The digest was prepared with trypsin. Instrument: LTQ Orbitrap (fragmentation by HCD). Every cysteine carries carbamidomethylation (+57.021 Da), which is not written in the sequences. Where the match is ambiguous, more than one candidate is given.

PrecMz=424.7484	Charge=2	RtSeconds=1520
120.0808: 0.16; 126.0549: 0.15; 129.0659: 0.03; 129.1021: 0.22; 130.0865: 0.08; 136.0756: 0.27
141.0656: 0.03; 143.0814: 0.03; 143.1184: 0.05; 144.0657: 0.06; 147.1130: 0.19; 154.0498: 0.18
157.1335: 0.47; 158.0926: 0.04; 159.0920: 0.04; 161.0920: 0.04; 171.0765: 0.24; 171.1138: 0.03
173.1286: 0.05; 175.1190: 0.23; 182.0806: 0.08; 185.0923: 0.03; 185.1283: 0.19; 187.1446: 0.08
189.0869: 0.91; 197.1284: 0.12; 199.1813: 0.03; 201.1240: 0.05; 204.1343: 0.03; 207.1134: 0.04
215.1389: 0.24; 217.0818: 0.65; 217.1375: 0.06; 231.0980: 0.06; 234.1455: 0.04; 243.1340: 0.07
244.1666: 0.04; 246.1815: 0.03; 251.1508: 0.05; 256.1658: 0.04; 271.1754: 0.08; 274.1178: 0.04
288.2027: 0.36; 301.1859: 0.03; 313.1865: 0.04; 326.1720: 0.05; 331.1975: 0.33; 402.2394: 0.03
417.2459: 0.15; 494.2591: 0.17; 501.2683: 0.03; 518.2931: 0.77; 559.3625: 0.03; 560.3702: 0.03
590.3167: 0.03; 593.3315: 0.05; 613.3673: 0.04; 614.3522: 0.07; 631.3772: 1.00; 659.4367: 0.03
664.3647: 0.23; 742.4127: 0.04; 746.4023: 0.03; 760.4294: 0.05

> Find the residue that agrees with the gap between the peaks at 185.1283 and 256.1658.
The gap amounts to 71.0375; the matching residue is alanine (A) at residue mass 71.0371.

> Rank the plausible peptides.
- ALAVYPSK: 0.98

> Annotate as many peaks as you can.
129.1021	y1-H2O
130.0865	y1-NH3
136.0756	Y immonium
147.1130	y1
157.1335	a2
185.1283	b2
234.1455	y2
256.1658	b3
313.1865	y3-H2O
331.1975	y3
494.2591	y4
518.2931	b5
593.3315	y5
664.3647	y6
760.4294	y7-NH3

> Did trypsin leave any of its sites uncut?
None present.

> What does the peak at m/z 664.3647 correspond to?
At m/z 664.3647: y6, corresponding to the last 6 residues (AVYPSK), charge 1+.

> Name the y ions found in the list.
y1, y2, y3, y4, y5 and y6.